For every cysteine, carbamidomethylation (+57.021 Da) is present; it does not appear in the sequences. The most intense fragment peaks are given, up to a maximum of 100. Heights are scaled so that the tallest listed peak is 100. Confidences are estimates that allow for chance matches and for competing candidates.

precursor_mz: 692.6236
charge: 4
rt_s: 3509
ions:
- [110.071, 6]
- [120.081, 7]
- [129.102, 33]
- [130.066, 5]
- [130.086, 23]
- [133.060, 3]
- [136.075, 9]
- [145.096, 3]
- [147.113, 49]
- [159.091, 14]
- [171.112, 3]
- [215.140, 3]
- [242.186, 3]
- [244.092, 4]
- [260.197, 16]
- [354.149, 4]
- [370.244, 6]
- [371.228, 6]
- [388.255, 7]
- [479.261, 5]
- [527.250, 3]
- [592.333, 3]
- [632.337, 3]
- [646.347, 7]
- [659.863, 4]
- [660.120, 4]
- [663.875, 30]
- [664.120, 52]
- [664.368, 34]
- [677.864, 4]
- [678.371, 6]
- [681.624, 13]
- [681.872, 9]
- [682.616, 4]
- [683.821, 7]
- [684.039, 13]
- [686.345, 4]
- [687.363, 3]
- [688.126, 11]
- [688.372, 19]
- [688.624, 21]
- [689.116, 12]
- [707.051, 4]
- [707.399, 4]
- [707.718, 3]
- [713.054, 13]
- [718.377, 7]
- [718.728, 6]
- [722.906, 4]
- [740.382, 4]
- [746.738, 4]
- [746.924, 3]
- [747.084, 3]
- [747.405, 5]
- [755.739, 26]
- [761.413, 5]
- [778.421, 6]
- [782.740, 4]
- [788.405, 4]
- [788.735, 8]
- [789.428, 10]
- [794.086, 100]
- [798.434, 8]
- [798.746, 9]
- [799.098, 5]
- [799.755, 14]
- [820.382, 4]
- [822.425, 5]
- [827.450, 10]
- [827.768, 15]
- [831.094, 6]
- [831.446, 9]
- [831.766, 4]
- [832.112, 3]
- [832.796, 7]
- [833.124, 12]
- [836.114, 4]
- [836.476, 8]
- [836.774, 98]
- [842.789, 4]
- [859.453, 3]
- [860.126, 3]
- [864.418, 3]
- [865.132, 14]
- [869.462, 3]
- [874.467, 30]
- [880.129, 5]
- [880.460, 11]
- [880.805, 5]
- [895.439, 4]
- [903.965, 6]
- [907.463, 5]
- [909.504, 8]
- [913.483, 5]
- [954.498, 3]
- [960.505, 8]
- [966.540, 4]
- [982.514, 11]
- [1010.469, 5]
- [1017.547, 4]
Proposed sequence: DRFCQLLWRPRPPTLLSQDQIK, 0.99
Modified residues: only the fixed ones
Chemical formula: C124H199N37O33S
Matched intensity: 54%
Bonds covered: 11 of 21
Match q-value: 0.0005
From protein: Eukaryotic translation initiation factor 3 subunit B (Eif3b, Q8JZQ9)
Protein positions: 686-707
Order not shown by the fragments: D1-R2, F3-Q5, L7-R9, P10-L15
Assigned peaks: y1 (147.113), y2 (260.197), y3 (388.255), y6 (718.377), y7 (831.446), y13^2+ (746.924), y20^3+ (832.796), b5^2+ (354.149), b6 (820.382), b15^3+ (646.347), b16^3+ (684.039), b17^3+ (713.054), b18^3+ (755.739), b19^3+ (794.086), b20^3+ (836.774), b21^3+ (874.467), y1-H2O (129.102), y1-NH3 (130.086), y2-H2O (242.186), y3-H2O (370.244), y3-NH3 (371.228), y15-NH3^2+ (909.504), b14-NH3^2+ (903.965), b15-NH3^2+ (960.505), p-H2O^4+ (688.126), p-NH3^4+ (688.372), internal TL (215.140), internal QD (244.092), imm F (120.081), imm W (159.091), p-NH3^4+ 13C (688.624), y20^3+ 13C (833.124)

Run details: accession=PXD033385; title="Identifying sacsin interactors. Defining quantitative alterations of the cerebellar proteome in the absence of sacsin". The study covers Homo sapiens and Mus musculus. Conditions of this sample: strain: C57BL/6; material: cerebellum; genotype: wild type; extract: whole tissue lysate (8 M urea); method: Orbitrap Exploris 480. Peptides were produced with trypsin as the protease. Fragmentation technique: HCD.